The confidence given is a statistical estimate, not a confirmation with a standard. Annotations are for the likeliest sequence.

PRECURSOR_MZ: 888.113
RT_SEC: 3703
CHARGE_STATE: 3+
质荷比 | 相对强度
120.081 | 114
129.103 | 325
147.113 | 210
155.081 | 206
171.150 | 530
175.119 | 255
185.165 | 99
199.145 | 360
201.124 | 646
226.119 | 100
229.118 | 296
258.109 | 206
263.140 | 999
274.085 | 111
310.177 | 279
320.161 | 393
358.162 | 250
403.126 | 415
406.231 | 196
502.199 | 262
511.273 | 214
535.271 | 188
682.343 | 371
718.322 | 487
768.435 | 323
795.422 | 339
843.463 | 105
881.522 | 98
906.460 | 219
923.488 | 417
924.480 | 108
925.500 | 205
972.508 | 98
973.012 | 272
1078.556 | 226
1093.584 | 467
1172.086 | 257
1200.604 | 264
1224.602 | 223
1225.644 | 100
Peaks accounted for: 147.113: y1 +K, 406.231: y4 +TSA, 535.271: y5 +E, 682.343: y6 +F, 795.422: y7 +L, 923.488: y8 +Q, 1093.584: y10 +GI, 199.145: b2 +VV, 129.103: y1-18, 201.124: y2-17, 906.460: y8-17, 310.177: b3-18, 171.150: a2, 120.081: Imm-F
What it could be:
1) VVETEDAYKFAGQMGIQLFETSAK (90%)
Elemental formula: C119H184N28O39S
Calculated monoisotopic mass: 2661.2996 Da
Cleavages seen: 8 of 23
Measured neutral mass: 2661.317 Da
Residues whose order the peaks leave open: E3-M14, G15-I16, T21-A23

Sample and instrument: Species sampled: Homo sapiens. Digest: trypsin. The spectra were recorded with HCD fragmentation.